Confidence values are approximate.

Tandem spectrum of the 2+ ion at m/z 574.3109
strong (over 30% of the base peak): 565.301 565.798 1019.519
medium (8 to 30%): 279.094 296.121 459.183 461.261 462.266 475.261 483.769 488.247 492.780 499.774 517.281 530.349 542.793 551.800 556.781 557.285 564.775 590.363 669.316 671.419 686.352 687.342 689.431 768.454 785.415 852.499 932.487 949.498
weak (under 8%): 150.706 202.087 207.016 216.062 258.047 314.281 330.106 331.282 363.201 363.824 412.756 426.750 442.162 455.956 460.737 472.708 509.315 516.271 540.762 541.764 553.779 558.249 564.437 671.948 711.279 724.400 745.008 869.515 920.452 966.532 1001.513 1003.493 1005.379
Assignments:
- 296.121: y2+
- 459.183: y3+
- 558.249: y4+
- 686.352: y5+
- 785.415: y6+
- 932.487: y7+
- 1019.519: y8+
- 363.201: b3+
- 462.266: b4+
- 590.363: b5+
- 689.431: b6+
- 852.499: b7+
- 426.750: b7++
- 966.532: b8+
- 483.769: b8++
- 279.094: y2-NH3+
- 442.162: y3-NH3+
- 669.316: y5-NH3+
- 1001.513: y8-H2O+
- 671.419: b6-H2O+
- 949.498: b8-NH3+
- 475.261: b8-NH3++
- 565.301: precursor-H2O++
- 565.798: precursor-NH3++
Assignment: KSFVKVYNY
Reliability: very strong, 99%
Modified residues: none
Molecular formula: C56H82N12O14
Calculated monoisotopic mass: 1146.6073 Da
Precursor mass error: -0.1 ppm
Cleavages seen: 8 of 8
From protein: Large ribosomal subunit protein eL27 (RPL27, P61353)
Residues: 69-77
Organism: Homo sapiens

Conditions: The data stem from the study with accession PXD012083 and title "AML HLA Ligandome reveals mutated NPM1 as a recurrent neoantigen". This sample is of Homo sapiens origin. The sample: material: peripheral blood mononuclear cells; clinical group: acute myeloid leukemia; extract: HLA-bound peptides (immunoprecipitation). Digestion protocol: none (no protease). Fragmentation: CID.